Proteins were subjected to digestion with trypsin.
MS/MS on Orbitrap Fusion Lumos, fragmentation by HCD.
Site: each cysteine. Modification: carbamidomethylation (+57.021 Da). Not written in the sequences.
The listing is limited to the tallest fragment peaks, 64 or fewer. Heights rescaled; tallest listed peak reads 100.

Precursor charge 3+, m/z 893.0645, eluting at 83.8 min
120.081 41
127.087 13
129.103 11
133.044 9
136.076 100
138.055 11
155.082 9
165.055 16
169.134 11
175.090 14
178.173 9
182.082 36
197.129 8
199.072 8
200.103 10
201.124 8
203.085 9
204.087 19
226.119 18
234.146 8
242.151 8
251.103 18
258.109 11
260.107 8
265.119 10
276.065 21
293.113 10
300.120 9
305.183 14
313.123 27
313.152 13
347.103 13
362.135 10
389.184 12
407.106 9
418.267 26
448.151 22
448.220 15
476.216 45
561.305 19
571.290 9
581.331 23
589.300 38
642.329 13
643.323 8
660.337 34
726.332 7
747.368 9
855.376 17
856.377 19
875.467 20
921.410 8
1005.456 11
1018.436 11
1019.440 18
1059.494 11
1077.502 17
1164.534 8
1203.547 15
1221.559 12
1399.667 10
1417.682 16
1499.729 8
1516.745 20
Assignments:
y1	182.082
y2	313.123
b8	921.410
b10	1077.502
b11	1164.534
b12	1221.559
b14	1417.682
b15	1516.745
b2-18	199.072
b3-18	300.120
b10-18	1059.494
b12-18	1203.547
b14-18	1399.667
int AGA	200.103
int MAG	260.107
int ACD	347.103
int CDM	407.106
int TACD	448.151
Imm-F	120.081
Imm-C(cam)	133.044
Imm-Y	136.076
Possible identities: {"ESTFGYVHGVSGPVVTACDMAGAAMY": "90%"}
Modified residues: only the fixed ones; Formula: C116H173N29O38S3; Monoisotopic mass: 2676.1658 Da; Share of listed intensity explained: 39%; Bond coverage: 8 of 25; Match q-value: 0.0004; Precursor neutral mass: 2676.172 Da; Termini: one end was not made by the enzyme; Residues whose order the peaks leave open: E1-H8, G9-V10, P13-V14, T16-A24